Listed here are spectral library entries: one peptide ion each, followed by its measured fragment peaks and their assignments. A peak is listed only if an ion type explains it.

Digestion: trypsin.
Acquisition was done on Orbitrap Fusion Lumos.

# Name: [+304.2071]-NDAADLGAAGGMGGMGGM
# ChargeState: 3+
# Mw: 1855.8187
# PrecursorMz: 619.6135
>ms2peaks
- 150.058 | 20 y1+
- 207.080 | 9 y2+
- 246.091 | 7 y3-H2O+
- 264.101 | 7 y3+
- 286.139 | 4 int(DLG)
- 303.111 | 3 int(GGMG)
- 305.214 | 4 intact tag
- 419.260 | 4 b1+
- 534.288 | 25 b2+
- 605.322 | 24 b3+
- 676.361 | 14 b4+
- 791.387 | 100 b5+
- 904.470 | 6 b6+
- 943.473 | 3 b7-H2O+
- 961.495 | 10 b7+
- 1032.528 | 7 b8+
- 1217.606 | 3 b11+
Conf.: confident, 99%

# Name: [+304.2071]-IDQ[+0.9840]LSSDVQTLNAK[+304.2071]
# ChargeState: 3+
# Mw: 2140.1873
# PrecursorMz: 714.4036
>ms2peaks
- 187.143 | 7 int(TL-CO)
- 212.102 | 12 int(QT-H2O)
- 215.138 | 3 int(TL)
- 228.133 | 4 int(VQ)
- 230.113 | 4 int(QT)
- 272.087 | 10 int(SSD-H2O)
- 290.097 | 9 int(SSD)
- 305.214 | 6 intact tag
- 311.170 | 4 int(VQT-H2O)
- 329.181 | 4 int(VQT)
- 418.297 | 15 b1+
- 451.318 | 55 y1+
- 480.791 | 4 y6-H2O++
- 522.355 | 47 y2+
- 533.322 | 19 b2+
- 619.371 | 16 y3-NH3+
- 636.397 | 82 y3+
- 662.365 | 66 b3+
- 732.455 | 6 y4-NH3+
- 747.453 | 4 a4+
- 749.479 | 22 y4+
- 757.439 | 3 b4-H2O+
- 775.449 | 64 b4+
- 833.498 | 6 y5-NH3+
- 844.471 | 11 b5-H2O+
- 850.529 | 20 y5+
- 862.481 | 20 b5+
- 931.502 | 5 b6-H2O+
- 949.513 | 7 b6+
- 961.565 | 5 y6-NH3+
- 978.591 | 6 y6+
- 1046.528 | 8 b7-H2O+
- 1064.539 | 100 b7+
- 1135.609 | 5 a8+
- 1163.608 | 32 b8+
- 1374.703 | 5 b10-H2O+
Conf.: confident, 99%

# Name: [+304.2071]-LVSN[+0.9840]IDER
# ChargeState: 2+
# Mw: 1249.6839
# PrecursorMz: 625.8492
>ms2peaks
- 175.119 | 26 y1+
- 304.161 | 100 y2+
- 305.215 | 11 intact tag
- 390.303 | 3 a1+
- 418.297 | 17 b1+
- 419.187 | 4 y3+
- 517.364 | 6 b2+
- 532.272 | 23 y4+
- 719.426 | 24 b4+
- 832.502 | 4 b5+
- 833.400 | 7 y7+
- 947.536 | 28 b6+
Conf.: confident, 98%